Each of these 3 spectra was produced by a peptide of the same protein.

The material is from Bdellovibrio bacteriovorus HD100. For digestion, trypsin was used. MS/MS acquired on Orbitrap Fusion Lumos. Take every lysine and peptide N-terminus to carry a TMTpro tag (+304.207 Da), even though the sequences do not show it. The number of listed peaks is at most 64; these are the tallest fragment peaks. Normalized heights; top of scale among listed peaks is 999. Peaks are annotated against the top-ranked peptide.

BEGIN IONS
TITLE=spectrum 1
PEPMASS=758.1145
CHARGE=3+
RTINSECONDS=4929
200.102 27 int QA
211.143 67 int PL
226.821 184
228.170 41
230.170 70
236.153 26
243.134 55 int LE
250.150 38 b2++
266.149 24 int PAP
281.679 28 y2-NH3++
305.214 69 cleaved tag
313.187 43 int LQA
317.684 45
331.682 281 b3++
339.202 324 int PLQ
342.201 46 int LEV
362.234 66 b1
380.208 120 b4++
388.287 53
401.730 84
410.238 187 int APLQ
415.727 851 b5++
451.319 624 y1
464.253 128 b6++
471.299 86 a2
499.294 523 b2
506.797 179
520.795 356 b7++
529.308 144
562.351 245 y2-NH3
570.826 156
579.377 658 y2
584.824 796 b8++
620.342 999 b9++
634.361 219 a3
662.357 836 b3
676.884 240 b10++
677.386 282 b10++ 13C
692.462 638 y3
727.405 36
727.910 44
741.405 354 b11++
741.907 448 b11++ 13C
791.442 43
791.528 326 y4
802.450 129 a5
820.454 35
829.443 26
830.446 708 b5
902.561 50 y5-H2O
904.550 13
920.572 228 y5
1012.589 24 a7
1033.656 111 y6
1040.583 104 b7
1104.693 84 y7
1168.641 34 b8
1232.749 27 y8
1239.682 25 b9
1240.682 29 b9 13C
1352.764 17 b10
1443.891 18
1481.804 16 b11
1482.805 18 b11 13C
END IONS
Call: GHYPAPLQALEVIQK [0.99]

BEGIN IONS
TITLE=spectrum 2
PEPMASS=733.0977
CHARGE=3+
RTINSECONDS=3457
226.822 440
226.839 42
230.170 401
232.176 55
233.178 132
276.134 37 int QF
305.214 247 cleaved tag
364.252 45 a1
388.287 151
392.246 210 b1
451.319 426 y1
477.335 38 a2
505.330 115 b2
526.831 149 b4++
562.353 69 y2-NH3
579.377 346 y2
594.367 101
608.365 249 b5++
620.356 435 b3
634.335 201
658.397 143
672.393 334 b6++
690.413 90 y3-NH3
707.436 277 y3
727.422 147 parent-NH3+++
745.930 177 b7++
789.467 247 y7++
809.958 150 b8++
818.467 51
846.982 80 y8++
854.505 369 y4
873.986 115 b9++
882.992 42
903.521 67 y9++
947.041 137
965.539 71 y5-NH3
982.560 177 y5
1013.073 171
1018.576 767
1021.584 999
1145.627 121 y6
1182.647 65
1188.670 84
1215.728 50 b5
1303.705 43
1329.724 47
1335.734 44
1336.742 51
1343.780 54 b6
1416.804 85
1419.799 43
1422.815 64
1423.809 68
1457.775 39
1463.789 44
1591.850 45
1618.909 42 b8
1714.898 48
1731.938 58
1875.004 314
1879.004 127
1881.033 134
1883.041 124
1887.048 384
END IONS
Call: SIDKYQFQQK [0.99]

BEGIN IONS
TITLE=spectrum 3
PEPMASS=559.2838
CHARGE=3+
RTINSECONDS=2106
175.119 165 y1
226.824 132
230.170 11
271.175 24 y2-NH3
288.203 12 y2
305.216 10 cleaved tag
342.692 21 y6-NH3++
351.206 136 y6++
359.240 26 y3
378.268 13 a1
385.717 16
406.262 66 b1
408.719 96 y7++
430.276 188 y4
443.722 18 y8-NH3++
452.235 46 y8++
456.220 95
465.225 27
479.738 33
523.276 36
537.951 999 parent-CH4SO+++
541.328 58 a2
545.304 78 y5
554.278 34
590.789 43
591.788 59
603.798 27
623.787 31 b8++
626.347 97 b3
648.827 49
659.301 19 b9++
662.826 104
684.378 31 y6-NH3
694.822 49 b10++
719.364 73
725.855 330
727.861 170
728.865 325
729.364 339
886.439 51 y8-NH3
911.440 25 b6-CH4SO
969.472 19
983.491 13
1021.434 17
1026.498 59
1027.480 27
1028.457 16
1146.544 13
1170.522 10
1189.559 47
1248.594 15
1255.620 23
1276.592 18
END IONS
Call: TYGM[+15.9949]SDRDAALR [0.99]

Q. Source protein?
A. enoyl-CoA hydratase (Bd1836, Q6MM12).

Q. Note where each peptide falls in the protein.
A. GHYPAPLQALEVIQK (248-262), TYGMSDRDAALR (263-274), SIDKYQFQQK (373-382).

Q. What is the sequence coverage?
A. 37 of 717 amino acid residues (5%).